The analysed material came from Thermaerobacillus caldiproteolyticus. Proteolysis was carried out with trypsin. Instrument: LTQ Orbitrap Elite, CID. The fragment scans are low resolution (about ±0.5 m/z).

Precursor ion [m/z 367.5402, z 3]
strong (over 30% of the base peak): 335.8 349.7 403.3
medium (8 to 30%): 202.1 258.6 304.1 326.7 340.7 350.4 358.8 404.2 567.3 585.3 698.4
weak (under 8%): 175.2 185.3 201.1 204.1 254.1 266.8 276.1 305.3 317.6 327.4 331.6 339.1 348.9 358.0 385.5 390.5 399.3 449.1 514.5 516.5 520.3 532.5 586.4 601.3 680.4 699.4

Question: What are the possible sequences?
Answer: ERLDAIVER
Conf.: 99%
Lower-ranked matches: none

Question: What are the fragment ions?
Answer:
mz,ion
175.2,y1
202.1,y3^2
258.6,y4^2
304.1,y2
340.7,b6-H2O^2
349.7,b6^2
403.3,y3
404.2,y3 M+1
567.3,b5-H2O
585.3,b5
586.4,b5 M+1
680.4,b6-H2O
698.4,b6
699.4,b6 M+1

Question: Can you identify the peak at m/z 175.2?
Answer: The ion y1 accounts for m/z 175.2: the last residue (R), charge 1+.

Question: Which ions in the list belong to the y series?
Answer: y1, y2, y3 and y4.